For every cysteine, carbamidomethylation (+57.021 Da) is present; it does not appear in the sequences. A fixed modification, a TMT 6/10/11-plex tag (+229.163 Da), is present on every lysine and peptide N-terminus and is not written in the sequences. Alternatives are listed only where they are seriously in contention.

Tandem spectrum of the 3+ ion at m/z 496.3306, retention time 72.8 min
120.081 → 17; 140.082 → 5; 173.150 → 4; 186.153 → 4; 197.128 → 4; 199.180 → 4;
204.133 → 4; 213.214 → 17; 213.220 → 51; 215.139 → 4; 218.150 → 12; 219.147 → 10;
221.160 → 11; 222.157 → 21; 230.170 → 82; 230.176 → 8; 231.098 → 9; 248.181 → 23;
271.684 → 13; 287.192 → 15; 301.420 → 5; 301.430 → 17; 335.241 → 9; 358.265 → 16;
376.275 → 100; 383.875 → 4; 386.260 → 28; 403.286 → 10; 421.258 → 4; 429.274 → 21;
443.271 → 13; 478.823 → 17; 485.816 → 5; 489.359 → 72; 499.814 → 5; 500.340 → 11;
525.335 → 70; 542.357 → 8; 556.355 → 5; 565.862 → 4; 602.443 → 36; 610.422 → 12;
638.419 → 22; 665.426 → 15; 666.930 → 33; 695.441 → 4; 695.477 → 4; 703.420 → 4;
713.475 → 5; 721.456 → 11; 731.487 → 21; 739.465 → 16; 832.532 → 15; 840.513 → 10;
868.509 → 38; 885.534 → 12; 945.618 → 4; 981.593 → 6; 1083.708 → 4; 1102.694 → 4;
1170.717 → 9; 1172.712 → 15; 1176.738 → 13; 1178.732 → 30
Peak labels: LT-H2O internal at 197.128 | LT internal at 215.139 | cleaved tag at 230.170 | TE internal at 231.098 | b3(2+) at 271.684 | b1 at 287.192 | a2 at 358.265 | y1 at 376.275 | b2 at 386.260 | b6(2+) at 443.271 | y2 at 489.359 | b7(2+) at 499.814 | b3-NH3 at 525.335 | b3 at 542.357 | b8(2+) at 556.355 | y3 at 602.443 | b4-NH3 at 638.419 | y4-H2O at 713.475 | y4 at 731.487 | b5-NH3 at 739.465 | y5 at 832.532 | b6-NH3 at 868.509 | b6 at 885.534 | y6 at 945.618 | b7-NH3 at 981.593 | y7-H2O at 1083.708
First choice: GVRLTELLK
Assignment confidence: 99%
Formula: C62[13C]8H125N15[15N]2O17
Calculated mass: 1485.9648 Da
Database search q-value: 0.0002
Observed mass: 1485.970 Da

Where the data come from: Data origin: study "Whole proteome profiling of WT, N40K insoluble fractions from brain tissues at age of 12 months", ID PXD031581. The sample was sourced from Mus musculus. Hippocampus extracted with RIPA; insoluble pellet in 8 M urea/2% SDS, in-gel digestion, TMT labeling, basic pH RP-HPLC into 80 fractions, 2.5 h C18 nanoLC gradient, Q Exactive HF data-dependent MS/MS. Conditions of this sample: run type: fraction series; material: hippocampus; time: 12 months of age; extract: RIPA-insoluble fraction (8 M urea, 2% SDS); tmt mix: wild type and N40K transgenic; fraction: 30. Protease: trypsin. Acquisition details: instrument Q Exactive HF, fragmentation HCD.